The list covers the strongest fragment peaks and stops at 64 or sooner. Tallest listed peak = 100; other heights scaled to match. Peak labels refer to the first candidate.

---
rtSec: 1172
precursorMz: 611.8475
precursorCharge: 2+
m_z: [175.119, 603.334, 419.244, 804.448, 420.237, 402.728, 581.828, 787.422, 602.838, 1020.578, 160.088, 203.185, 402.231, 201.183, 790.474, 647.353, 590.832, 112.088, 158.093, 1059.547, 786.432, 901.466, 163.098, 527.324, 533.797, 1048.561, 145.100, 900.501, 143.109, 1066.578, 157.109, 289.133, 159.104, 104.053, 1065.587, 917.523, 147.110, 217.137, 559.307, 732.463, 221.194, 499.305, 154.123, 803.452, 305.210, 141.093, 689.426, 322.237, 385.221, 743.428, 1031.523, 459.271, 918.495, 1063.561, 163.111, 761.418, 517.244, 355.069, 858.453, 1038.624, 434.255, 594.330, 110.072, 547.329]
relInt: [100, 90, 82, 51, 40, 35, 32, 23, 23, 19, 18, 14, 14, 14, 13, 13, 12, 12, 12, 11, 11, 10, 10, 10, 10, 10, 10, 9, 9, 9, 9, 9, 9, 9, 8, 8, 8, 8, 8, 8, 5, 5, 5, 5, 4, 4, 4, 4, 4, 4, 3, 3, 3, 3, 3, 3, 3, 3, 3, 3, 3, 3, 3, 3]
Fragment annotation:
- 104.053: M immonium
- 112.088: R-NH3 immonium
- 157.109: y1-H2O
- 158.093: y1-NH3
- 175.119: y1
- 289.133: y2-NH3
- 305.210: whole tag
- 385.221: RLD internal
- 402.231: y6(2+)
- 402.728: b4(2+)
- 419.244: y3
- 420.237: b1
- 459.271: b5(2+)
- 517.244: y4-NH3
- 559.307: b2-NH3
- 602.838: p-H2O(2+)
- 603.334: p-NH3(2+)
- 647.353: y5
- 689.426: b3
- 786.432: b4-H2O
- 787.422: b4-NH3
- 803.452: y6
- 804.448: b4
- 900.501: b5-NH3
- 917.523: b5
- 1020.578: a6
- 1048.561: b6
Shortlist:
* [iTRAQ8plex]-DRLDLMR (secure, 98%)
Monoisotopic mass: 1221.6806 Da
Mass error: -0.2 ppm
Share of listed intensity explained: 68%
Bond coverage: 6 of 6
Precursor neutral mass: 1221.680 Da
Stretches of unproven order: none

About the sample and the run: Conditions of this sample: organism: Mus musculus; strain: C57BL/6; material: circulating small extracellular vesicles from blood; extract: ultracentrifugation-purified small extracellular vesicles, tryptic peptides; diet: control diet and high fat diet samples mixed (iTRAQ). The proteins were cleaved with trypsin. Mass spectrometer used: Q Exactive.